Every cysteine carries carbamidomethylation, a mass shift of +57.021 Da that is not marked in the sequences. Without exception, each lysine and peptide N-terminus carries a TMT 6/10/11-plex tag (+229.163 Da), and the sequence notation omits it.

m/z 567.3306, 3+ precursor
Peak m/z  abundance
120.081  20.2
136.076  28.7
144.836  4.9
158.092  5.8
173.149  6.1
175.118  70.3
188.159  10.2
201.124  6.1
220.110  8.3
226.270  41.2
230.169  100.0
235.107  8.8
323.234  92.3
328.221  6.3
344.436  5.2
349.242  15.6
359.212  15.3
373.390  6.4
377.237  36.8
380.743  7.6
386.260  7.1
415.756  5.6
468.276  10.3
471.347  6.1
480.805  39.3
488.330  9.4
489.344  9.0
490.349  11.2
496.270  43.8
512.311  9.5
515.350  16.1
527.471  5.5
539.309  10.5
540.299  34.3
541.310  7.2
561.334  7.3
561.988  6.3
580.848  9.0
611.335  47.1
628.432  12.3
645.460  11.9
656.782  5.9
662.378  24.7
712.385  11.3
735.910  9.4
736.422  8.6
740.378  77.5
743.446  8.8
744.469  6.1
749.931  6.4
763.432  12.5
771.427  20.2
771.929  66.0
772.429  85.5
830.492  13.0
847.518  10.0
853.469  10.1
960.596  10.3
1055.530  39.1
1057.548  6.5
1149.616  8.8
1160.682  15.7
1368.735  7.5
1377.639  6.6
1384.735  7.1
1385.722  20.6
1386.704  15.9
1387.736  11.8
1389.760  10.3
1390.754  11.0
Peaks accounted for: {"y1": 175.118, "y3": 645.460, "y3++": 323.234, "y4++": 380.743, "y5": 847.518, "y6": 960.596, "y6++": 480.805, "y8": 1160.682, "y8++": 580.848, "y9++": 662.378, "b1": 377.237, "b2": 540.299, "b3": 611.335, "b4": 740.378, "b5": 853.469, "b7": 1055.530, "b9++": 763.432, "y1-NH3": 158.092, "y2-NH3": 515.350, "y3-NH3": 628.432, "y5-NH3": 830.492, "y5-NH3++": 415.756, "a1": 349.242, "a2": 512.311, "a4": 712.385, "prec-H2O+++": 561.334, "internal LS": 201.124, "internal YA": 235.107, "internal LK": 471.347, "Imm-F": 120.081, "Imm-Y": 136.076, "whole tag": 230.169}
First choice: FYAELSDLKR (confidence 99%)
Monoisotopic mass: 1698.9711 Da
Precursor error: -0.6 ppm
Matched intensity: 60%
Bonds covered: 8 of 9
Species: Homo sapiens
Observed mass: 1698.970 Da
Order not fixed by the main ion series: L8-K9

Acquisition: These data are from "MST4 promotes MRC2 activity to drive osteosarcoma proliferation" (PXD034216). Organism(s): Homo sapiens. Conditions of this sample: strain: SaOS-2; material: osteosarcoma cells; tmt mix: MST4 overexpression and empty vector control, three replicates each. Proteins were proteolysed with trypsin. The peptide ions were fragmented by HCD; the mass spectrometer was Orbitrap Fusion.